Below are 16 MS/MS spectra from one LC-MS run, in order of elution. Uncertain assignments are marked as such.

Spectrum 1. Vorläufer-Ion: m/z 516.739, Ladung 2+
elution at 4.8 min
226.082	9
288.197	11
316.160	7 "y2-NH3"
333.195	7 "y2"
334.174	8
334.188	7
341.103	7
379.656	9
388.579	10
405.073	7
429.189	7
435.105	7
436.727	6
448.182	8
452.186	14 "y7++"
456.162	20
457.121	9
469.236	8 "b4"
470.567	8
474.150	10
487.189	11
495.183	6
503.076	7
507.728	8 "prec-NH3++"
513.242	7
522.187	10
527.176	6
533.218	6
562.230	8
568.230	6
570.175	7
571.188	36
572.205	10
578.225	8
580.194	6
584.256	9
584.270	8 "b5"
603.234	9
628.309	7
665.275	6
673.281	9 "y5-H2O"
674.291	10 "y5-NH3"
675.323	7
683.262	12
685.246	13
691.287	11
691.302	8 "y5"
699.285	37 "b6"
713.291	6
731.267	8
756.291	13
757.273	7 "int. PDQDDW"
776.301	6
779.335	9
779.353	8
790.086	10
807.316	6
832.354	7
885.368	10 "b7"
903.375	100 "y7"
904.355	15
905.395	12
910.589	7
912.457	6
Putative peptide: KPDQDDWK picked at isotope +1, probability 98%
Calculated mass: 1030.4720 Da
Backbone bonds with an ion: 6 of 7

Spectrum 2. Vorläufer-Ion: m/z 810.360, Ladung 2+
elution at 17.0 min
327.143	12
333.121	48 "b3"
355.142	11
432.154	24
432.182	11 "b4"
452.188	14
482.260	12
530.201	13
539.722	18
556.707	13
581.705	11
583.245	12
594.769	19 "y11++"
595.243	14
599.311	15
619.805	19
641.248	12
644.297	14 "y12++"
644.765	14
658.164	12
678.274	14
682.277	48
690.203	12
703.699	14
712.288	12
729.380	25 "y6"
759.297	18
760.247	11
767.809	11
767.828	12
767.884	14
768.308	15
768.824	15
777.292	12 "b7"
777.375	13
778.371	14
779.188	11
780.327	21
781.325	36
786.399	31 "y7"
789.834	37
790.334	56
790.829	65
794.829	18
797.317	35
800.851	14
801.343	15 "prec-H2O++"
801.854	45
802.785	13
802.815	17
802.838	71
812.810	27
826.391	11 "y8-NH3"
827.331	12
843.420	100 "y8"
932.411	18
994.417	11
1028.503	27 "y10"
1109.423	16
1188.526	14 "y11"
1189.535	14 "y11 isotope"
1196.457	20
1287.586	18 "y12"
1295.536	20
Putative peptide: NSMVC[Carbamidomethyl]NAGGPTNLER, probability 90%
Calculated mass: 1618.7192 Da
Backbone bonds with an ion: 6 of 14

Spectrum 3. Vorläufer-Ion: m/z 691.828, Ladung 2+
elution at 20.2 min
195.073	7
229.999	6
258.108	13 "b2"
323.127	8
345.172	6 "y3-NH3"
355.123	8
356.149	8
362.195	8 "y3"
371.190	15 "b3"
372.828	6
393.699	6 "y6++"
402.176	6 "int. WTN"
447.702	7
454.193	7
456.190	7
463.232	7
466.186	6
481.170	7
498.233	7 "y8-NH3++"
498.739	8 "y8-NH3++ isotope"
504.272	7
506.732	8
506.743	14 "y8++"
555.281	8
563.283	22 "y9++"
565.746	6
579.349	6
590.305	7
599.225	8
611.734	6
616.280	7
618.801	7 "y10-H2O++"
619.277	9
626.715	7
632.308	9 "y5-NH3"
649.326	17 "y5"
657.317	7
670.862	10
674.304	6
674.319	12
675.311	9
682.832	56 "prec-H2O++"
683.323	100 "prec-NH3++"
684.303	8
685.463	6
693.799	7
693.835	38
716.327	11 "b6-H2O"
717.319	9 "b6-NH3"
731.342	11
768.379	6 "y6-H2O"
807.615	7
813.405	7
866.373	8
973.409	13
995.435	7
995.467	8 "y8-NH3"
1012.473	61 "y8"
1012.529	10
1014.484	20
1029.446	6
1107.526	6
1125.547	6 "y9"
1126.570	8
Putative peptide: QELPEHWTNTK, probability 45%; alternatively other, probability 55%

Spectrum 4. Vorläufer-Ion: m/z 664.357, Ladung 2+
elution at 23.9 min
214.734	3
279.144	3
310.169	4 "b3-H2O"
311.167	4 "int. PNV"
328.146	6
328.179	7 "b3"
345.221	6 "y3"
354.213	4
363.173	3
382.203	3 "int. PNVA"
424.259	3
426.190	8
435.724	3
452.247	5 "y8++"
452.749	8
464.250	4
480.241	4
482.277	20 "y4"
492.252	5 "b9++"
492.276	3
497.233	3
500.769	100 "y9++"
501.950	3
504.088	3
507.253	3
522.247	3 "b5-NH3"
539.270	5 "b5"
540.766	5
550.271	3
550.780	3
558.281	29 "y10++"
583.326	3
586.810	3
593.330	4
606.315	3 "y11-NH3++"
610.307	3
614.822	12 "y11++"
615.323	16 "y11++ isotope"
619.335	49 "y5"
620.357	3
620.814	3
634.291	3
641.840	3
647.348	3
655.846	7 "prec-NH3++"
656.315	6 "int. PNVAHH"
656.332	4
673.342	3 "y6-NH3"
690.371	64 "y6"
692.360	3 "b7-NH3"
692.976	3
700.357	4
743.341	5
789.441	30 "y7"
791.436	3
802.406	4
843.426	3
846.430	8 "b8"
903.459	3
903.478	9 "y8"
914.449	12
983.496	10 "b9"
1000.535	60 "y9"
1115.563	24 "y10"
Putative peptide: VLDPNVAHHLGR, probability 99%
Calculated mass: 1326.7157 Da
Backbone bonds with an ion: 9 of 11

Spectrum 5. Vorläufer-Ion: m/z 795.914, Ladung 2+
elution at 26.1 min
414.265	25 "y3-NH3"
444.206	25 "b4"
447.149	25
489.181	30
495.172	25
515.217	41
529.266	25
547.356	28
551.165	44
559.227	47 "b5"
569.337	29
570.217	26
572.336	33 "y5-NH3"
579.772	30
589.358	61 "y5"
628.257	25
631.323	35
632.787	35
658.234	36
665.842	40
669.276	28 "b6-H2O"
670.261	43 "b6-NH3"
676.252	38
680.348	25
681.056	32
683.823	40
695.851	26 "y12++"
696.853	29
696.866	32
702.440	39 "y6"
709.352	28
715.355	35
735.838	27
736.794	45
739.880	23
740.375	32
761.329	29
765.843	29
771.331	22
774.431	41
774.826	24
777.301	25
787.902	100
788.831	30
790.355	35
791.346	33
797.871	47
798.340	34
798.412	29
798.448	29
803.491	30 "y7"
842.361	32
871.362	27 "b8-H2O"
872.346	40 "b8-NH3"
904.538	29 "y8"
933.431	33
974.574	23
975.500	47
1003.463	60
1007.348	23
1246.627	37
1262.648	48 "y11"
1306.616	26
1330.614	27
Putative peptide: LSQDDQTTIASLK[Carbamyl]K, probability 65%; alternatively LSQDDQTTIASLKK[Carbamyl], probability 25%
Same sequence; the site is what is uncertain.

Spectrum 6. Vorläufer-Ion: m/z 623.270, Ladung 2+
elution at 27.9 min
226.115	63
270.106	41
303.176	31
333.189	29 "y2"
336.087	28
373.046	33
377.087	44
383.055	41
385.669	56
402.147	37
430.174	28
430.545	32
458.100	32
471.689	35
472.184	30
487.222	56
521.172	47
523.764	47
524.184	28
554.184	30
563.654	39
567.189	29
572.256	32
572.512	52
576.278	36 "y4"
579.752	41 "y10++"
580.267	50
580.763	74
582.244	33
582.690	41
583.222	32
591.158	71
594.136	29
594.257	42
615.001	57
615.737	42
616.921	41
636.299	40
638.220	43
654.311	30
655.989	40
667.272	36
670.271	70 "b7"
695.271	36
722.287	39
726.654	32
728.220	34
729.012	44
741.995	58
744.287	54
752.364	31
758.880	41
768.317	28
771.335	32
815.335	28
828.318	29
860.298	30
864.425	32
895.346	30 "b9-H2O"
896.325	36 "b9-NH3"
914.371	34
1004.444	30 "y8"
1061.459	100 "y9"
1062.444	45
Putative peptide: SPGDNQAQDWK, probability 70%; alternatively other, probability 30%

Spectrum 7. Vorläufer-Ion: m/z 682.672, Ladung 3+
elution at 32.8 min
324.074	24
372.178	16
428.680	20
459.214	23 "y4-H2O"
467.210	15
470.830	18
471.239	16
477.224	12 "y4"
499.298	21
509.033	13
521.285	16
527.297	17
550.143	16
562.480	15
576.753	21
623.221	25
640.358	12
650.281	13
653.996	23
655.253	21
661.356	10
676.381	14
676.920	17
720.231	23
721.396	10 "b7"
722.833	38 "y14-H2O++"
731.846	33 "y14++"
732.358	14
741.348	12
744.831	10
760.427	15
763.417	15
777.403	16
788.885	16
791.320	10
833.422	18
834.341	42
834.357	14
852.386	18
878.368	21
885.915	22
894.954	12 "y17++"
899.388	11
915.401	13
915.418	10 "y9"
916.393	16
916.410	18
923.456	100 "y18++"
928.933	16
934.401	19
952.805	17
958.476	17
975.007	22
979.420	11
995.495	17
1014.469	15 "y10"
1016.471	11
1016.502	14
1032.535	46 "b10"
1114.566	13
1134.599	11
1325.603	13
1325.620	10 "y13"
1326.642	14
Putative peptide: SLGNVIHPDVVVN[Ammonia-loss]GGQDQSK, probability 20%; alternatively SLGNVIHPDVVVNGGQ[Ammonia-loss]DQSK, probability 15%; alternatively other, probability 65%
Same sequence; the site is what is uncertain.

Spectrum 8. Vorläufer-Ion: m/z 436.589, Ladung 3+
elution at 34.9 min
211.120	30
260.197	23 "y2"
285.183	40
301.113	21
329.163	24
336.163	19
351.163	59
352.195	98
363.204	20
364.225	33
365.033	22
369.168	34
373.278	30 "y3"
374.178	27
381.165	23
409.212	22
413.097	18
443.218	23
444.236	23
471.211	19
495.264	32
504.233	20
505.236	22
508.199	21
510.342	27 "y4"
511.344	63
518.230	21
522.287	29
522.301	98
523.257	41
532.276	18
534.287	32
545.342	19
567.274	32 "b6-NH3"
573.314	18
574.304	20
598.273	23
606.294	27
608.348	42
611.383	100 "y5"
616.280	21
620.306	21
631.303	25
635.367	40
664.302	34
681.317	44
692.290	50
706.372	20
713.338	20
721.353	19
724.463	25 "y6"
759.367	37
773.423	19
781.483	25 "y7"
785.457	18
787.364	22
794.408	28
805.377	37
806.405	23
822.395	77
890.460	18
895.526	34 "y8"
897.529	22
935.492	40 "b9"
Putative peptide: ILGENGITHLIK, probability 99%
Calculated mass: 1306.7609 Da
Backbone bonds with an ion: 7 of 11

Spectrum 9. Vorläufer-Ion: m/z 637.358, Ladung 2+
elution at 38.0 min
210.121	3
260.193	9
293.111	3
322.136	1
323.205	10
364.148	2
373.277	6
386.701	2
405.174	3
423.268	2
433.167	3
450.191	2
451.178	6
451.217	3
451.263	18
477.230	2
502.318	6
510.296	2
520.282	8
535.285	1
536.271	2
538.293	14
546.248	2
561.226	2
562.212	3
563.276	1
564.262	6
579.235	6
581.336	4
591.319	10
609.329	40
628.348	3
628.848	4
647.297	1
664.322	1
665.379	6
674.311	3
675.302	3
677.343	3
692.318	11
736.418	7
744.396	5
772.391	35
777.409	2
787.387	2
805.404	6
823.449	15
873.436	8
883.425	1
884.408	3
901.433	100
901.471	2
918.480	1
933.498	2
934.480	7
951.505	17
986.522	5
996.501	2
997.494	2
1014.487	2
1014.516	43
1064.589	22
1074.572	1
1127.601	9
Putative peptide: unknown

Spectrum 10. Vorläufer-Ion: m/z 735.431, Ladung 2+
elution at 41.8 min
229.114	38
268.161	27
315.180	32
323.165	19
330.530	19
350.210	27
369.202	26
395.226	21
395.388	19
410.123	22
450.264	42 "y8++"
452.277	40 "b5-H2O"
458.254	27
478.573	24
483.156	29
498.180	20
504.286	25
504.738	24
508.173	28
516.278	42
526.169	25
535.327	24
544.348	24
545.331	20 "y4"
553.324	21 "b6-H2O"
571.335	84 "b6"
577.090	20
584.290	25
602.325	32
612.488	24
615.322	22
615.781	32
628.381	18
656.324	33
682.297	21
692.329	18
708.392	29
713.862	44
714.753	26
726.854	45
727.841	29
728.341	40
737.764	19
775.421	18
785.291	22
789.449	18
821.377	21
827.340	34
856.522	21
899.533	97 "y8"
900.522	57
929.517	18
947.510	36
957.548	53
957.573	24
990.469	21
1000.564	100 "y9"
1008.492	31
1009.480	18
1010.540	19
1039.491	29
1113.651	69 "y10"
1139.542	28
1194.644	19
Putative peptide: AALTLTPSAVNK[Carbamyl]IK, probability 25%; alternatively AALTLTPSAVNKIK[Carbamyl], probability 15%; alternatively other, probability 60%
Same sequence; the site is what is uncertain.

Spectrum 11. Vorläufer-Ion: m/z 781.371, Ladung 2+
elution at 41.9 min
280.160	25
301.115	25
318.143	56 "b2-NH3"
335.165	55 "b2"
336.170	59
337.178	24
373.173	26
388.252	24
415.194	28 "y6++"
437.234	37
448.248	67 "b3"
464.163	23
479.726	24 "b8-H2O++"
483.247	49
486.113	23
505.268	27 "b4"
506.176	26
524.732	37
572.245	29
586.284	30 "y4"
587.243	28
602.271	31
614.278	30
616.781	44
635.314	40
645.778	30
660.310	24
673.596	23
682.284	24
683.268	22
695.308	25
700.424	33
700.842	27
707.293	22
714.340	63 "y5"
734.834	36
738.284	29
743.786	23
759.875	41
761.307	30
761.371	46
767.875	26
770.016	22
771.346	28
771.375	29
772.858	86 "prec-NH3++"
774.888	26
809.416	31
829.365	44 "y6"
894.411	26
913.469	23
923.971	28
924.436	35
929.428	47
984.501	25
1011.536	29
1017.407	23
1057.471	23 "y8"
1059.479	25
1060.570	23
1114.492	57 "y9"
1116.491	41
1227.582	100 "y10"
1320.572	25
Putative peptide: YK[Carbamyl]LGEVDQEFYK, probability 90%
Calculated mass: 1560.7460 Da
Backbone bonds with an ion: 6 of 11

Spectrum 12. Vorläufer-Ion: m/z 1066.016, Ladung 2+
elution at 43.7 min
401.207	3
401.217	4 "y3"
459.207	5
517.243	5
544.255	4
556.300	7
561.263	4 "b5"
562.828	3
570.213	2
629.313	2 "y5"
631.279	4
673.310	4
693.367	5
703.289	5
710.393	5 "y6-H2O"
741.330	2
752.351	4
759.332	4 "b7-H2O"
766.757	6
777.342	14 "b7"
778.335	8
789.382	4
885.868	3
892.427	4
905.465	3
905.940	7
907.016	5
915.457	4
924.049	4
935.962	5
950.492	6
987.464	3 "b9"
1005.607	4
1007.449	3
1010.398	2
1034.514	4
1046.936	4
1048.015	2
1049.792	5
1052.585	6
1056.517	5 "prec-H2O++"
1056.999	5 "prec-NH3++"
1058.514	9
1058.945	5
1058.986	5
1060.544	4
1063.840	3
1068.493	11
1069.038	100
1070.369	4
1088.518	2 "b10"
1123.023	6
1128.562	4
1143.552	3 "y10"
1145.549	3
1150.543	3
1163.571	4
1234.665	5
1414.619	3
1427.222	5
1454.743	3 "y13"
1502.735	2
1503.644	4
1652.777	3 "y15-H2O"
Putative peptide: AQM[Oxidation]ITDTPITQEGVLDPER picked at isotope +1, probability 70%; alternatively other, probability 30%

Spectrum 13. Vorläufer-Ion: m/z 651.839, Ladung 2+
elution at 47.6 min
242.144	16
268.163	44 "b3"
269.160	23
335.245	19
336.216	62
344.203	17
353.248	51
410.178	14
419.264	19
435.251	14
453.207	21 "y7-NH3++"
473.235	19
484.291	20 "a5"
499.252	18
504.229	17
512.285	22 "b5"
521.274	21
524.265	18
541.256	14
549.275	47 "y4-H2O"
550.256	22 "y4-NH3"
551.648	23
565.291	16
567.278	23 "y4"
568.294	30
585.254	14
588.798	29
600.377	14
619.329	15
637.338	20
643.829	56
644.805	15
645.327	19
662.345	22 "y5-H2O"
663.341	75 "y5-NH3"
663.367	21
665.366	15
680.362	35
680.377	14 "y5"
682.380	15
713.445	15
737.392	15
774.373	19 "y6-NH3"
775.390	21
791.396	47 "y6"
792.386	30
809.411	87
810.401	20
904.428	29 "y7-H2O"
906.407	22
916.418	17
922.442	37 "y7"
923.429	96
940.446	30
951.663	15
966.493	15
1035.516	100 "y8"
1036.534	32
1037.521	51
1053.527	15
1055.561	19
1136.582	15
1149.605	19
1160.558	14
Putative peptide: GPILME[Dehydrated]LQTYR, probability 85%; alternatively other, probability 15%
Calculated mass: 1301.6802 Da
Backbone bonds with an ion: 5 of 10

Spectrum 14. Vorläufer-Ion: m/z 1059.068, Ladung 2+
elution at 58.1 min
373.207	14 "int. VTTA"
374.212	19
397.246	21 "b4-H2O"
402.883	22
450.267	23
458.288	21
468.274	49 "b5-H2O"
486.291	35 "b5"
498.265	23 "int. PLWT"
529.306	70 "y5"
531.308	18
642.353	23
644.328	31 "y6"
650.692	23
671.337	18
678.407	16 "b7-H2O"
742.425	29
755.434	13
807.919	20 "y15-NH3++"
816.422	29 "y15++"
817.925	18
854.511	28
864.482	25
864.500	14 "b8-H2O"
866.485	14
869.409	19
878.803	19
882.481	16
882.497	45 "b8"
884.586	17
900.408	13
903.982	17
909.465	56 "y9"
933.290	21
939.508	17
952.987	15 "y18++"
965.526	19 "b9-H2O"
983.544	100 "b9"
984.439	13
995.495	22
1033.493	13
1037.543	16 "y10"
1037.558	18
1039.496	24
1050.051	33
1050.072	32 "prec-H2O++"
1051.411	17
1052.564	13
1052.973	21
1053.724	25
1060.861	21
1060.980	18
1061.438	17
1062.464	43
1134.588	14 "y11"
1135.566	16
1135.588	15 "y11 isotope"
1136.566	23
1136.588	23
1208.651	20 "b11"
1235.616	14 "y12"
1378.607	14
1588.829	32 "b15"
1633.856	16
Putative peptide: LVTTAPLWTPQPPADPGSLR, probability 90%
Calculated mass: 2116.1317 Da
Backbone bonds with an ion: 8 of 19

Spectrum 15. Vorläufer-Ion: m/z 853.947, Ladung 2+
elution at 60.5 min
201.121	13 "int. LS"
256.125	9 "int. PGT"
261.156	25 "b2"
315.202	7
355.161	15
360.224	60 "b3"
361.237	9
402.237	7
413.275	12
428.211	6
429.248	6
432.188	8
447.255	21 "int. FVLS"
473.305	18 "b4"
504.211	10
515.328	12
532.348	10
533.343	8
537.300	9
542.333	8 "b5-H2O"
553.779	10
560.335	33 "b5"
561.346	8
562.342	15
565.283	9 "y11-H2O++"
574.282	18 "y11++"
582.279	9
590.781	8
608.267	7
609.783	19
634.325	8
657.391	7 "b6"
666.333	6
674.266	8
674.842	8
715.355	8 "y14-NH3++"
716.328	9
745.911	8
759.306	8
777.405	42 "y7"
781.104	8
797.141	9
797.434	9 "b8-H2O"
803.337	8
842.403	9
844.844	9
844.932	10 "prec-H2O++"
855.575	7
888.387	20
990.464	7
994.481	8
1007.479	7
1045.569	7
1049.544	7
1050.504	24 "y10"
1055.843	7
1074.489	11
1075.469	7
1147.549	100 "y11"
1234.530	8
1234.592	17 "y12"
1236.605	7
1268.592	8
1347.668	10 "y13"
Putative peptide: IFVLSPGTDPAADLYK, probability 90%
Calculated mass: 1705.8927 Da
Backbone bonds with an ion: 6 of 15

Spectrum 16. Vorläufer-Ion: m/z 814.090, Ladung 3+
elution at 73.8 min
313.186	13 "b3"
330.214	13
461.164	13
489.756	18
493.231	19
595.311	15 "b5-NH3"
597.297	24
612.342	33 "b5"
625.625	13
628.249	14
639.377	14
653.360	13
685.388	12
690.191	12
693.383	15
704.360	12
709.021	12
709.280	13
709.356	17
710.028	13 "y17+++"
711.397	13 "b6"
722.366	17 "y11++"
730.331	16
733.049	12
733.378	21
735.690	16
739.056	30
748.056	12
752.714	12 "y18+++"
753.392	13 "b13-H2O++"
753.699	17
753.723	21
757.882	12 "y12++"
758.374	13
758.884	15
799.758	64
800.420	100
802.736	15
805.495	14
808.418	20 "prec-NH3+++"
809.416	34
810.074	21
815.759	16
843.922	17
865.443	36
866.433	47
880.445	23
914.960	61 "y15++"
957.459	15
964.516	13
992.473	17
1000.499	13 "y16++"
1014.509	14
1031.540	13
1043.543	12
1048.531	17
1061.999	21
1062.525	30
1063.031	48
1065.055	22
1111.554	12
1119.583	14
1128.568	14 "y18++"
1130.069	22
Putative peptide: ALQQK[Carbamyl]VSQAFEHLC[Carbamidomethyl]LLQEVR, probability 40%; alternatively other, probability 60%

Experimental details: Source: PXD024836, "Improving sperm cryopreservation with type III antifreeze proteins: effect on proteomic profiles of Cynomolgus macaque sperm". Conditions of this sample: organism: Macaca fascicularis; material: sperm. Proteins were subjected to digestion with trypsin. Note that the instrument was timsTOF Pro.